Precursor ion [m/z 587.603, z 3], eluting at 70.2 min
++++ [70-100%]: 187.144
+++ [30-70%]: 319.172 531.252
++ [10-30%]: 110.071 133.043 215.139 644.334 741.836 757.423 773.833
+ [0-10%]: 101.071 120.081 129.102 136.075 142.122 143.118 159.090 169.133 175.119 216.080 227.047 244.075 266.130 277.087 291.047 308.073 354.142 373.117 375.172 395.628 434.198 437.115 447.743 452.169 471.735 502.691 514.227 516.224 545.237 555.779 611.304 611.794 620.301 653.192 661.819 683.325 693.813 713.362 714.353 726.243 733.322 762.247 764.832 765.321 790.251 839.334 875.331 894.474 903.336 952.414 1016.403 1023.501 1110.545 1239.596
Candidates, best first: {"TLC[Carbamidomethyl]M[Oxidation]ESEHILPDGSR": "99%"}
From protein: Sucrase-isomaltase, intestinal (Mgam, A0A571BF69)
Explained peaks: 175.119 y1; 319.172 y3; 434.198 y4; 531.252 y5; 266.130 y5^2+; 644.334 y6; 757.423 y7; 894.474 y8; 447.743 y8^2+; 1110.545 y10; 555.779 y10^2+; 1239.596 y11; 620.301 y11^2+; 693.813 y12^2+; 773.833 y13^2+; 516.224 y13^3+; 215.139 b2; 375.172 b3; 502.691 b8^2+; 514.227 y5-NH3; 611.794 y11-NH3^2+; 661.819 y12-CH4SO^2+; 741.836 y13-CH4SO^2+; 764.832 y13-H2O^2+; 765.321 y13-NH3^2+; 187.144 a2; 277.087 int M[Oxidation]E; 308.073 int C[Carbamidomethyl]M[Oxidation]; 354.142 int SEH; 437.115 int C[Carbamidomethyl]M[Oxidation]E; 110.071 immonium H; 133.043 immonium C(cam)

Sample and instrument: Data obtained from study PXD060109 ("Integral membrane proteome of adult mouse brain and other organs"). Material from Mus musculus was analysed. Sample conditions: genotype: wild type; material: intestine; extract: integral membrane fraction (carbonate-extracted); time: adult. Enzymatic digestion was performed using trypsin.